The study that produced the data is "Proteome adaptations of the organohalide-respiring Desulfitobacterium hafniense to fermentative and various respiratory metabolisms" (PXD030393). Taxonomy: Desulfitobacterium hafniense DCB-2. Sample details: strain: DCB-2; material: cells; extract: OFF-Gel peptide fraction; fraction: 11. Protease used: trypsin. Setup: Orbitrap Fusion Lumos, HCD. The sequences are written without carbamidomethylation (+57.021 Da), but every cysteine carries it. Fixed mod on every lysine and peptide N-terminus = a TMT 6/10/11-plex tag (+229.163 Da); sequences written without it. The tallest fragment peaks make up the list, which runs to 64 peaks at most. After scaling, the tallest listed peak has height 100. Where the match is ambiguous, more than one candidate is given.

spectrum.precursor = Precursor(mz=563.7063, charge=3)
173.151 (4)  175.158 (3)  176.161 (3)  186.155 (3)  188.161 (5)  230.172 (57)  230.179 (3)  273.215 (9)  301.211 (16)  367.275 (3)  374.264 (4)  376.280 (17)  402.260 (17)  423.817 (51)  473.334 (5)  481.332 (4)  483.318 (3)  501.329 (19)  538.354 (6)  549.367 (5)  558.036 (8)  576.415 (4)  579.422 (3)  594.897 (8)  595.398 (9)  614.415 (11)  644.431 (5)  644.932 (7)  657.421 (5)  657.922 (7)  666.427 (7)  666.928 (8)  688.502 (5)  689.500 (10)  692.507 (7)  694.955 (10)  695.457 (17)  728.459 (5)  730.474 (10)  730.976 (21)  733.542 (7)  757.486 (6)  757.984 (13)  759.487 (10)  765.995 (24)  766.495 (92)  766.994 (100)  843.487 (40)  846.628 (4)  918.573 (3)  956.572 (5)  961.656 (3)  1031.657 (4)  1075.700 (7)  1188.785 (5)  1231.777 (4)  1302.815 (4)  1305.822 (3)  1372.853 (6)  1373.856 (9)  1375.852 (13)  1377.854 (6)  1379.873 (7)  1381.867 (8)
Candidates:
#1 ATVLNDIKK | 0.99
Mods: only the fixed ones | Chemical formula: C68[13C]12H140N15[15N]3O20 | Calculated monoisotopic mass: 1688.0805 Da | Matched intensity: 45% | Backbone bonds with an ion: 8 of 8 | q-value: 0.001 | Protein match: Radical SAM domain protein (Dhaf_4178, B8FTU4) | Protein positions: 224-232 | Organism: Desulfitobacterium hafniense | Precursor neutral mass: 1688.097 Da | Order not fixed by the main ion series: none
Identified fragments:
173.151 (4)[?]  175.158 (3)[?]  176.161 (3)[?]  186.155 (3)[?]  188.161 (5)[?]  230.172 (57)[intact tag]  230.179 (3)[?]  273.215 (9)[a1+]  301.211 (16)[b1+]  367.275 (3)[y2++]  374.264 (4)[a2+]  376.280 (17)[y1+]  402.260 (17)[b2+]  423.817 (51)[y3++]  473.334 (5)[a3+]  481.332 (4)[y4++]  483.318 (3)[b3-H2O+]  501.329 (19)[b3+]  538.354 (6)[y5++]  549.367 (5)[?]  558.036 (8)[parent-NH3+++]  576.415 (4)[?]  579.422 (3)[?]  594.897 (8)[y6++]  595.398 (9)[y6++ M+1]  614.415 (11)[b4+]  644.431 (5)[y7++]  644.932 (7)[y7++ M+1]  657.421 (5)[b8++]  657.922 (7)[b8++ M+1]  666.427 (7)[?]  666.928 (8)[?]  688.502 (5)[?]  689.500 (10)[?]  692.507 (7)[?]  694.955 (10)[y8++]  695.457 (17)[?]  728.459 (5)[b5+]  730.474 (10)[?]  730.976 (21)[?]  733.542 (7)[y2+]  757.486 (6)[?]  757.984 (13)[?]  759.487 (10)[?]  765.995 (24)[?]  766.495 (92)[?]  766.994 (100)[?]  843.487 (40)[b6+]  846.628 (4)[y3+]  918.573 (3)[?]  956.572 (5)[b7+]  961.656 (3)[y4+]  1031.657 (4)[?]  1075.700 (7)[y5+]  1188.785 (5)[y6+]  1231.777 (4)[?]  1302.815 (4)[?]  1305.822 (3)[?]  1372.853 (6)[?]  1373.856 (9)[?]  1375.852 (13)[?]  1377.854 (6)[?]  1379.873 (7)[?]  1381.867 (8)[?]